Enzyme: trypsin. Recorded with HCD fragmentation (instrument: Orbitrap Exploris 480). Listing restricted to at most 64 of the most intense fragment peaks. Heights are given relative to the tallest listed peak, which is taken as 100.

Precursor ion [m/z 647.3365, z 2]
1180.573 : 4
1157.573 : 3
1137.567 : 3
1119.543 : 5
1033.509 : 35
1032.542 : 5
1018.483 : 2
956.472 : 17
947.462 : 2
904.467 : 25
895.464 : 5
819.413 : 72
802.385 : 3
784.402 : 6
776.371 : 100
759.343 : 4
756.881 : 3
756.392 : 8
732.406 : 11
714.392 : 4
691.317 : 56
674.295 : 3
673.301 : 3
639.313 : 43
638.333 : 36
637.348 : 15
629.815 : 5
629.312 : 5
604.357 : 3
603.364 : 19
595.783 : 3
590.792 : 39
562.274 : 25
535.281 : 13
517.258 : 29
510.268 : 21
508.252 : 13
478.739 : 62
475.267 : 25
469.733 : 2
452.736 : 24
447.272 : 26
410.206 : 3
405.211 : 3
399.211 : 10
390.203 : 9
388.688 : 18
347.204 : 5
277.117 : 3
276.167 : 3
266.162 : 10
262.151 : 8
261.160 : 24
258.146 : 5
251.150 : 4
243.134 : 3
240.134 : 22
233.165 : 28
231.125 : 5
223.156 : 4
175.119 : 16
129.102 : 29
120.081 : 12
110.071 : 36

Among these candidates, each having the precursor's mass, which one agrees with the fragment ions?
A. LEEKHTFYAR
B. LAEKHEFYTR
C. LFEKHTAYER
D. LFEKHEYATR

Chosen: D (LFEKHEYATR). Matches (b and y ions) = 5 for A, 6 for B, 14 for C and 18 for D.

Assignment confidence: 99%
Peak assignments:
175.119	y1
276.167	y2
347.204	y3
510.268	y4
639.313	y5
776.371	y6
388.688	y6(2+)
904.467	y7
452.736	y7(2+)
1033.509	y8
517.258	y8(2+)
1180.573	y9
590.792	y9(2+)
261.160	b2
390.203	b3
784.402	b6
947.462	b7
1119.543	b9
759.343	y6-17
508.252	y8-18(2+)
637.348	b5-18
233.165	a2
638.333	p-18(2+)
240.134	internal EK-18
258.146	internal EK
266.162	internal KH
277.117	internal FE
110.071	immonium H
120.081	immonium F